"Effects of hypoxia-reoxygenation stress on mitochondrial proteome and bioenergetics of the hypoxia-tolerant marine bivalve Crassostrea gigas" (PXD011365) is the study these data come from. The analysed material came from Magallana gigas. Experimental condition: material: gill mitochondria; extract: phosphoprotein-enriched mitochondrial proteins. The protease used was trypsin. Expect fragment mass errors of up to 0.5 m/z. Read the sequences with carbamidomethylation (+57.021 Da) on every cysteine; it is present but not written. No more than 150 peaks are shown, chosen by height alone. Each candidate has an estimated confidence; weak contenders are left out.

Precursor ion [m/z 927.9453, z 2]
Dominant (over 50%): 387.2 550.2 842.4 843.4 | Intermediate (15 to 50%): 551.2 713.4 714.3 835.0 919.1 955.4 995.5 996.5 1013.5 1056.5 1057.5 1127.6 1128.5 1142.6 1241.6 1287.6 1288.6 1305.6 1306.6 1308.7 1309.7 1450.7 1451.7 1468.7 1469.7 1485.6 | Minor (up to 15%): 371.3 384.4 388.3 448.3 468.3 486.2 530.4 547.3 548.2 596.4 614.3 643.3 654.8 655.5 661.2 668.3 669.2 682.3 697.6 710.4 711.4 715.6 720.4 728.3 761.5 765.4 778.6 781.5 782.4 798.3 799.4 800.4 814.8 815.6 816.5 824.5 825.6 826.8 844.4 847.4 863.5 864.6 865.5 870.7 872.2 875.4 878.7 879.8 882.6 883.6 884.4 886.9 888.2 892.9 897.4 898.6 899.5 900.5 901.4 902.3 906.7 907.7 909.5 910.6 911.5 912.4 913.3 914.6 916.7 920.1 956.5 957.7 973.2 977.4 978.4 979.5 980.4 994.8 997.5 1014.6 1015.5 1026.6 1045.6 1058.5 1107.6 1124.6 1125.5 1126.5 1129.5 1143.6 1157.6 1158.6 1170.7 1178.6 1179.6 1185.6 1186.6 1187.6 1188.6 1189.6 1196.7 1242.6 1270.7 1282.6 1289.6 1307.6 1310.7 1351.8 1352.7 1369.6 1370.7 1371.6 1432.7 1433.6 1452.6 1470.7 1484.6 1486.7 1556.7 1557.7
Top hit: VSLADQNATIEYYPDR (confidence 0.99)
Modified residues: none; Formula: C81H123N21O29; Calculated mass: 1853.8796 Da; Precursor error: -1.9 ppm; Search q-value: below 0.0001; Measured neutral mass: 1853.876 Da
Fragment assignments: b4 371.3 | y3 387.2 | y3 isotope 388.3 | b5-H2O 468.3 | b5 486.2 | y4 550.2 | y4 isotope 551.2 | b6-H2O 596.4 | b6 614.3 | b7-H2O 710.4 | b7-NH3 711.4 | y5 713.4 | y5 isotope 714.3 | b7 728.3 | b8-NH3 782.4 | b8 799.4 | b8 isotope 800.4 | y14++ 835.0 | y6 842.4 | y6 isotope 843.4 | y15++ 878.7 | b9 900.5 | parent-H2O++ 919.1 | y7 955.4 | y7 isotope 956.5 | b10-H2O 995.5 | b10 1013.5 | b10 isotope 1014.6 | y8 1056.5 | y8 isotope 1057.5 | b11-H2O 1124.6 | b11-NH3 1125.5 | b11-NH3 isotope 1126.5 | y9 1127.6 | y9 isotope 1128.5 | b11 1142.6 | b11 isotope 1143.6 | y10 1241.6 | y10 isotope 1242.6 | b12-H2O 1287.6 | b12-NH3 1288.6 | b12-NH3 isotope 1289.6 | b12 1305.6 | b12 isotope 1306.6 | y11 1369.6 | y11 isotope 1370.7 | b13-H2O 1450.7 | b13-NH3 1451.7 | b13-NH3 isotope 1452.6 | b13 1468.7 | b13 isotope 1469.7 | y12 1484.6